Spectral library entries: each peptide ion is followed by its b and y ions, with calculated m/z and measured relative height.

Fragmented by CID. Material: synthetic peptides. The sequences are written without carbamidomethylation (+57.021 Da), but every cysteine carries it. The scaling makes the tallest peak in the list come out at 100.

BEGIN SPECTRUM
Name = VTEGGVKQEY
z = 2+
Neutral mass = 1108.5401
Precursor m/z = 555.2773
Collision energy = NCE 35
ion 182.081: 35 y1
ion 201.123: 22 b2
ion 311.124: 8 y2
ion 330.166: 4 b3
ion 333.676: 1 y5 2+
ion 336.190: 1 b7 2+
ion 362.187: 1 y6 2+
ion 387.187: 7 b4
ion 400.219: 6 b8 2+
ion 439.182: 8 y3
ion 444.209: 9 b5
ion 455.219: 21 y8 2+
ion 464.740: 78 b9 2+
ion 505.743: 18 y9 2+
ion 543.277: 26 b6
ion 567.277: 49 y4
ion 666.346: 11 y5
ion 671.372: 16 b7
ion 723.367: 19 y6
ion 780.389: 53 y7
ion 799.431: 48 b8
ion 909.431: 69 y8
ion 928.473: 100 b9
ion 1010.479: 7 y9
END SPECTRUM

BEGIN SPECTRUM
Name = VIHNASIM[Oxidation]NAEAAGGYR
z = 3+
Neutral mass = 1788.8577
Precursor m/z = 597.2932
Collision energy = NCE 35
ion 175.119: 2 y1
ion 198.106: 1 y3 2+
ion 213.160: 1 b2
ion 226.616: 1 y4 2+
ion 262.135: 2 y5 2+
ion 268.153: 1 b5 2+
ion 297.653: 2 y6 2+
ion 338.182: 4 y2
ion 350.219: 2 b3
ion 362.175: 4 y7 2+
ion 368.211: 1 b7 2+
ion 395.204: 18 y3
ion 397.693: 2 y8 2+
ion 441.729: 7 b8 2+
ion 452.225: 88 y4
ion 454.715: 5 y9 2+
ion 464.262: 2 b4
ion 498.750: 9 b9 2+
ion 523.262: 55 y5
ion 528.232: 13 y10 2+
ion 534.269: 100 b10 2+
ion 535.299: 15 b5
ion 594.299: 6 y6
ion 622.331: 4 b6
ion 628.290: 2 y12 2+
ion 634.309: 55 b12 2+
ion 663.809: 2 y13 2+
ion 669.827: 79 b13 2+
ion 698.338: 22 b14 2+
ion 720.830: 1 y14 2+
ion 723.342: 67 y7
ion 726.849: 5 b15 2+
ion 735.415: 9 b7
ion 789.360: 2 y15 2+
ion 794.379: 6 y8
ion 808.380: 6 b16 2+
ion 845.902: 1 y16 2+
ion 882.450: 5 b8
ion 908.422: 9 y9
ion 996.493: 2 b9
ion 1055.458: 1 y10
ion 1067.530: 4 b10
ion 1196.573: 1 b11
ion 1267.610: 1 b12
END SPECTRUM

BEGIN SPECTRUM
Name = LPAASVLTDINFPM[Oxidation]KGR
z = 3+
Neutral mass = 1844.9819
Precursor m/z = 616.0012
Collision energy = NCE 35
ion 175.119: 1 y1
ion 211.144: 5 b2
ion 232.140: 1 y2
ion 254.139: 1 y4 2+
ion 282.181: 3 b3
ion 302.665: 2 y5 2+
ion 353.218: 4 b4
ion 360.235: 1 y3
ion 376.200: 2 y6 2+
ion 433.221: 2 y7 2+
ion 440.250: 2 b5
ion 489.763: 21 y8 2+
ion 507.271: 1 y4
ion 539.319: 5 b6
ion 547.277: 5 y9 2+
ion 597.800: 12 y10 2+
ion 604.324: 10 y5
ion 652.403: 2 b7
ion 654.342: 31 y11 2+
ion 703.877: 21 y12 2+
ion 747.393: 47 y13 2+
ion 751.392: 7 y6
ion 753.451: 1 b8
ion 782.911: 43 y14 2+
ion 807.932: 1 b15 2+
ion 818.430: 100 y15 2+
ion 836.442: 1 b16 2+
ion 865.435: 2 y7
ion 866.956: 29 y16 2+
ion 868.477: 12 b9
ion 978.519: 1 y8
ion 981.562: 1 b10
ion 1093.546: 1 y9
ion 1095.604: 2 b11
ion 1194.594: 1 y10
ion 1242.673: 1 b12
ion 1307.678: 1 y11
ion 1339.726: 1 b13
END SPECTRUM

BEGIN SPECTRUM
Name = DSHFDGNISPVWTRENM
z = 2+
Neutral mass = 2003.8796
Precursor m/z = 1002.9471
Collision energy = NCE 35
ion 340.125: 6 b3
ion 393.144: 1 y3
ion 487.194: 10 b4
ion 487.204: 10 b9 2+
ion 516.750: 1 y8 2+
ion 549.245: 8 y4
ion 560.266: 1 y9 2+
ion 585.265: 2 b11 2+
ion 602.221: 19 b5
ion 650.293: 28 y5
ion 659.242: 4 b6
ion 673.830: 1 y11 2+
ion 678.304: 1 b12 2+
ion 702.340: 1 y12 2+
ion 759.854: 1 y13 2+
ion 773.285: 19 b7
ion 806.879: 4 b14 2+
ion 833.388: 3 y14 2+
ion 836.372: 47 y6
ion 871.400: 14 b15 2+
ion 886.369: 55 b8
ion 901.918: 74 y15 2+
ion 928.422: 39 b16 2+
ion 935.440: 4 y7
ion 945.434: 33 y16 2+
ion 973.401: 30 b9
ion 1032.493: 85 y8
ion 1070.454: 1 b10
ion 1119.525: 100 y9
ion 1169.522: 24 b11
ion 1232.609: 18 y10
ion 1346.652: 7 y11
ion 1355.601: 17 b12
ion 1403.674: 38 y12
ion 1456.649: 4 b13
ion 1518.701: 27 y13
ion 1612.750: 1 b14
ion 1665.769: 16 y14
ion 1741.793: 1 b15
ion 1802.828: 1 y15
ion 1855.836: 1 b16
END SPECTRUM

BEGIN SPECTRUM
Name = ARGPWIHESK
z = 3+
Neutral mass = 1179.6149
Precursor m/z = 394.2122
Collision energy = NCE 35
ion 114.576: 1 b2 2+
ion 117.576: 1 y2 2+
ion 143.087: 1 b3 2+
ion 147.113: 7 y1
ion 182.097: 1 y3 2+
ion 191.614: 1 b4 2+
ion 228.146: 5 b2
ion 234.145: 45 y2
ion 250.627: 59 y4 2+
ion 284.653: 23 b5 2+
ion 285.167: 12 b3
ion 307.169: 14 y5 2+
ion 341.195: 15 b6 2+
ion 363.187: 19 y3
ion 382.220: 33 b4
ion 400.208: 4 y6 2+
ion 409.725: 39 b7 2+
ion 448.735: 3 y7 2+
ion 474.246: 100 b8 2+
ion 477.246: 12 y8 2+
ion 500.246: 96 y4
ion 517.762: 32 b9 2+
ion 555.296: 2 y9 2+
ion 568.299: 73 b5
ion 613.330: 16 y5
ion 681.383: 45 b6
ion 799.410: 2 y6
ion 818.442: 2 b7
ion 896.462: 1 y7
ion 953.484: 1 y8
END SPECTRUM

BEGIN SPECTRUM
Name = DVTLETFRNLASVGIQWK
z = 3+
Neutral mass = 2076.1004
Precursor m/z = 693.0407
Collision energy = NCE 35
ion 215.103: 2 b2
ion 231.129: 1 y3 2+
ion 287.671: 1 y4 2+
ion 316.150: 2 b3
ion 316.182: 2 y5 2+
ion 333.192: 6 y2
ion 365.716: 1 y6 2+
ion 409.232: 3 y7 2+
ion 429.234: 2 b4
ion 461.251: 7 y3
ion 481.751: 1 b8 2+
ion 501.293: 1 y9 2+
ion 538.772: 6 b9 2+
ion 558.277: 5 b5
ion 558.314: 5 y10 2+
ion 574.335: 23 y4
ion 595.314: 30 b10 2+
ion 630.833: 23 b11 2+
ion 631.356: 100 y5
ion 636.365: 5 y11 2+
ion 659.325: 3 b6
ion 674.349: 24 b12 2+
ion 709.899: 4 y12 2+
ion 723.883: 3 b13 2+
ion 730.425: 11 y6
ion 752.394: 30 b14 2+
ion 760.423: 7 y13 2+
ion 806.393: 1 b7
ion 808.936: 16 b15 2+
ion 817.457: 38 y7
ion 824.944: 10 y14 2+
ion 872.965: 8 b16 2+
ion 881.486: 5 y15 2+
ion 888.494: 15 y8
ion 932.010: 18 y16 2+
ion 962.494: 2 b8
ion 966.005: 14 b17 2+
ion 981.544: 1 y17 2+
ion 1001.578: 1 y9
ion 1076.537: 5 b9
ion 1115.621: 1 y10
ion 1189.621: 2 b10
ion 1260.658: 2 b11
ion 1271.722: 1 y11
ion 1347.690: 1 b12
ion 1418.790: 1 y12
ion 1446.759: 1 b13
ion 1503.780: 1 b14
END SPECTRUM

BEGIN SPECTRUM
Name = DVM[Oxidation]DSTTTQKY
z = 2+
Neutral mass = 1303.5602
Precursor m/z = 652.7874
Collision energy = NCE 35
ion 182.081: 1 y1
ion 215.103: 4 b2
ion 310.176: 32 y2
ion 362.138: 19 b3
ion 371.193: 1 y6 2+
ion 414.709: 1 y7 2+
ion 438.235: 12 y3
ion 472.222: 1 y8 2+
ion 477.165: 14 b4
ion 539.282: 29 y4
ion 545.740: 100 y9 2+
ion 562.250: 25 b10 2+
ion 564.197: 20 b5
ion 595.274: 10 y10 2+
ion 640.330: 20 y5
ion 665.245: 7 b6
ion 741.378: 18 y6
ion 766.292: 10 b7
ion 828.410: 19 y7
ion 867.340: 11 b8
ion 943.437: 43 y8
ion 995.399: 34 b9
ion 1090.472: 22 y9
ion 1123.494: 12 b10
ion 1189.541: 1 y10
END SPECTRUM

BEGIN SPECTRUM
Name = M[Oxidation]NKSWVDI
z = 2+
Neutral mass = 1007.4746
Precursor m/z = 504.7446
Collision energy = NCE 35
ion 239.110: 1 b4 2+
ion 247.129: 53 y2
ion 262.086: 3 b2
ion 332.150: 1 b5 2+
ion 346.197: 7 y3
ion 374.205: 3 y6 2+
ion 381.684: 7 b6 2+
ion 390.181: 9 b3
ion 431.227: 100 y7 2+
ion 439.197: 92 b7 2+
ion 477.213: 10 b4
ion 532.277: 3 y4
ion 619.309: 2 y5
ion 663.292: 14 b5
ion 747.404: 4 y6
ion 762.360: 81 b6
ion 861.446: 5 y7
ion 877.387: 25 b7
END SPECTRUM

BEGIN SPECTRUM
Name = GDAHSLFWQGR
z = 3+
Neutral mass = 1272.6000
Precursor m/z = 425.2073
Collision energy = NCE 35
ion 173.056: 7 b2
ion 175.119: 3 y1
ion 180.603: 3 y3 2+
ion 191.079: 1 b4 2+
ion 232.140: 45 y2
ion 244.093: 1 b3
ion 273.643: 62 y4 2+
ion 291.138: 5 b6 2+
ion 347.177: 44 y5 2+
ion 360.199: 97 y3
ion 364.672: 35 b7 2+
ion 381.152: 5 b4
ion 403.719: 2 y6 2+
ion 447.235: 1 y7 2+
ion 457.711: 94 b8 2+
ion 468.184: 1 b5
ion 515.765: 1 y8 2+
ion 546.278: 100 y4
ion 550.251: 1 b10 2+
ion 551.283: 22 y9 2+
ion 581.268: 26 b6
ion 608.797: 1 y10 2+
ion 693.347: 9 y5
ion 728.336: 51 b7
ion 806.431: 1 y6
ion 893.463: 1 y7
ion 914.416: 4 b8
END SPECTRUM

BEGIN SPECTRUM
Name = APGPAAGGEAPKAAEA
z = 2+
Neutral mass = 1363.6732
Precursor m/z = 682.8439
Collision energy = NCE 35
ion 219.098: 1 y2
ion 226.119: 9 b3
ion 290.135: 1 y3
ion 323.171: 11 b4
ion 361.172: 2 y4
ion 394.208: 19 b5
ion 422.214: 1 y9 2+
ion 465.246: 26 b6
ion 486.243: 1 y11 2+
ion 489.267: 5 y5
ion 502.762: 5 b12 2+
ion 521.762: 1 y12 2+
ion 522.267: 11 b7
ion 538.280: 25 b13 2+
ion 570.288: 29 y13 2+
ion 573.799: 23 b14 2+
ion 579.289: 5 b8
ion 586.320: 46 y6
ion 598.799: 41 y14 2+
ion 638.320: 42 b15 2+
ion 647.325: 43 y15 2+
ion 657.357: 21 y7
ion 708.331: 40 b9
ion 779.368: 100 b10
ion 786.399: 5 y8
ion 843.421: 18 y9
ion 876.421: 4 b11
ion 900.442: 76 y10
ion 971.479: 25 y11
ion 1004.516: 15 b12
ion 1042.516: 6 y12
ion 1075.553: 5 b13
ion 1139.569: 9 y13
ion 1146.590: 7 b14
ion 1196.591: 17 y14
ion 1275.633: 1 b15
ion 1293.643: 1 y15
END SPECTRUM

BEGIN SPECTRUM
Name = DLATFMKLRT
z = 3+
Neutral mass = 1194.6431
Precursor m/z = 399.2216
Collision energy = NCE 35
ion 120.066: 1 y1
ion 195.129: 1 y3 2+
ion 229.118: 9 b2
ion 259.176: 1 y4 2+
ion 276.167: 1 y2
ion 300.155: 1 b3
ion 324.697: 1 y5 2+
ion 389.251: 1 y3
ion 448.755: 9 y7 2+
ion 460.749: 1 b8 2+
ion 484.273: 100 y8 2+
ion 517.346: 1 y4
ion 540.815: 1 y9 2+
ion 548.271: 1 b5
ion 648.386: 1 y5
ion 679.312: 1 b6
ion 795.455: 1 y6
END SPECTRUM

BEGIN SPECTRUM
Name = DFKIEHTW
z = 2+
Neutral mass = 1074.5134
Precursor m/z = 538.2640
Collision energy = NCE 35
ion 205.097: 7 y1
ion 263.103: 3 b2
ion 306.145: 19 y2
ion 317.166: 1 b5 2+
ion 343.169: 1 y5 2+
ion 385.695: 6 b6 2+
ion 391.198: 4 b3
ion 407.216: 23 y6 2+
ion 436.219: 30 b7 2+
ion 443.204: 8 y3
ion 480.751: 100 y7 2+
ion 504.282: 10 b4
ion 572.246: 8 y4
ion 633.324: 7 b5
ion 685.330: 27 y5
ion 770.383: 27 b6
ion 813.425: 12 y6
ion 871.431: 13 b7
ion 960.494: 1 y7
END SPECTRUM

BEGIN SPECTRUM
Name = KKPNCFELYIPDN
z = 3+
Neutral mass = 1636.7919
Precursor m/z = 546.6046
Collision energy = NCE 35
ion 177.629: 1 b3 2+
ion 248.088: 1 y2
ion 257.197: 1 b2
ion 345.140: 27 y3
ion 354.250: 1 b3
ion 388.200: 1 b6 2+
ion 452.721: 1 b7 2+
ion 458.225: 2 y4
ion 468.293: 1 b4
ion 509.263: 2 b8 2+
ion 590.795: 4 b9 2+
ion 621.288: 1 y5
ion 628.324: 1 b5
ion 647.337: 100 b10 2+
ion 695.863: 3 b11 2+
ion 734.372: 1 y6
ion 753.376: 38 b12 2+
ion 775.392: 1 b6
ion 863.415: 1 y7
ion 904.435: 1 b7
ion 1010.483: 1 y8
ion 1017.519: 1 b8
ion 1180.582: 1 b9
END SPECTRUM

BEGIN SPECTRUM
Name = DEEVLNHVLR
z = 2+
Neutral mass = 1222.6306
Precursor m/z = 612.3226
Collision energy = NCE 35
ion 175.119: 2 y1
ion 245.077: 22 b2
ion 288.203: 13 y2
ion 319.690: 2 y5 2+
ion 374.119: 45 b3
ion 376.232: 5 y6 2+
ion 387.271: 15 y3
ion 419.190: 1 b7 2+
ion 425.767: 21 y7 2+
ion 473.188: 29 b4
ion 490.288: 37 y8 2+
ion 524.330: 33 y4
ion 525.267: 6 b9 2+
ion 554.809: 28 y9 2+
ion 586.272: 8 b5
ion 638.373: 75 y5
ion 700.315: 2 b6
ion 751.457: 100 y6
ion 837.374: 11 b7
ion 850.526: 33 y7
ion 936.442: 13 b8
ion 979.568: 16 y8
ion 1049.526: 14 b9
ion 1108.611: 1 y9
END SPECTRUM